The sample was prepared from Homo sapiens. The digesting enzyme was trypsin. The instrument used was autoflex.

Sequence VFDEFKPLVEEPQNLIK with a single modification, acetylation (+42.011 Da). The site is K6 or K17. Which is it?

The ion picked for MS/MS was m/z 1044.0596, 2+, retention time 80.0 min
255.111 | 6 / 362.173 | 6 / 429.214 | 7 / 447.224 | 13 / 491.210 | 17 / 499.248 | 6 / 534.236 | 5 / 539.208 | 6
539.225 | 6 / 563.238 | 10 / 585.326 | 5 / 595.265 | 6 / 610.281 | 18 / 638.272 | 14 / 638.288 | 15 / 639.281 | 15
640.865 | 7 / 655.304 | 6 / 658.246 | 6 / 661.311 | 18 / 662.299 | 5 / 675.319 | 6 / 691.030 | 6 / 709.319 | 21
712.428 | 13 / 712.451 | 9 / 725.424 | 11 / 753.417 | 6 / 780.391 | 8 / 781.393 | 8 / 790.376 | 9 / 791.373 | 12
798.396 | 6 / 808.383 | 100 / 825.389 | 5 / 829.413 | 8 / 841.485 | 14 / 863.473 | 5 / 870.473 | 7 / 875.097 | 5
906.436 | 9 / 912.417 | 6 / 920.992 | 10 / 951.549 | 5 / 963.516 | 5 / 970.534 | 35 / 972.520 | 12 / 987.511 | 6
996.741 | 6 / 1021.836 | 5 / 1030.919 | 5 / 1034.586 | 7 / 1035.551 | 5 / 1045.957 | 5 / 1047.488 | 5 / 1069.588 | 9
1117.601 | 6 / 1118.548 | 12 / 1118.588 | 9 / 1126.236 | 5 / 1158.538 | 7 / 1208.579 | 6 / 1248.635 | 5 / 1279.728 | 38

Judged by b6 at 808.383, y8 at 970.534 and y11 at 1279.728, the fit is to K6 and not to K17. The modified residue is K6: VFDEFK[+42.0106]PLVEEPQNLIK.

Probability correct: 0.90
Interpreted peaks:
| m/z | ion |
|---|---|
| 712.43 | y6 |
| 841.49 | y7 |
| 970.53 | y8 |
| 1069.59 | y9 |
| 1279.73 | y11 |
| 725.42 | y12 2+ |
| 863.47 | y14 2+ |
| 920.99 | y15 2+ |
| 362.17 | b3 |
| 491.21 | b4 |
| 638.29 | b5 |
| 808.38 | b6 |
| 1117.60 | b9 |
| 790.38 | b6-H2O |
| 791.37 | b6-NH3 |
| 780.39 | a6 |
| 1035.55 | parent-NH3 2+ |
| 429.21 | internal-EFK[+42.0106]-H2O |
| 447.22 | internal-EFK[+42.0106] |